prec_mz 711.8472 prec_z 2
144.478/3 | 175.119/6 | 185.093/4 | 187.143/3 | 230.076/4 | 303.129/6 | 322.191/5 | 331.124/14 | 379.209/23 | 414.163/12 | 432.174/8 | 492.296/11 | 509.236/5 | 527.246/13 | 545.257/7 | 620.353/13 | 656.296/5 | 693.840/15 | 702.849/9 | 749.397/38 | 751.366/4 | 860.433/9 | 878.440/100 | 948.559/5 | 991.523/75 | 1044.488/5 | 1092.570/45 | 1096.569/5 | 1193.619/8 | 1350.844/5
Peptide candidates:
- GGDTTLQ[+0.9840]EQLGFR (0.99)
Modified residues: deamidation on Q7
Calculated monoisotopic mass: 1421.6787 Da
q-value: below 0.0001
Precursor neutral mass: 1421.680 Da
Stretches of unproven order: G1-D3
Annotated peaks: y1 at 175.119 | b3 at 230.076 | a4 at 303.129 | y2 at 322.191 | b4 at 331.124 | y3 at 379.209 | b5-H2O at 414.163 | b5 at 432.174 | y4 at 492.296 | b6-H2O at 527.246 | b6 at 545.257 | y5 at 620.353 | b7-H2O at 656.296 | precursor-H2O++ at 702.849 | y6 at 749.397 | y7-H2O at 860.433 | y7 at 878.440 | y8 at 991.523 | b10 at 1044.488 | y9 at 1092.570 | y10 at 1193.619

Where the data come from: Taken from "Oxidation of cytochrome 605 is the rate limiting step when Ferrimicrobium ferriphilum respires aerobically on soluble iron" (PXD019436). Sample from Ferrimicrobium acidiphilum DSM 19497. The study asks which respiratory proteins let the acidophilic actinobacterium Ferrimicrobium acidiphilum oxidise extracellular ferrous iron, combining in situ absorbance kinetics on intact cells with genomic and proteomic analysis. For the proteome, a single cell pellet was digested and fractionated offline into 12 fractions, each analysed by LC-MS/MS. Sample conditions: strain: DSM 19497; material: cells. enzyme=trypsin. Which instrument and fragmentation? Orbitrap Fusion and HCD.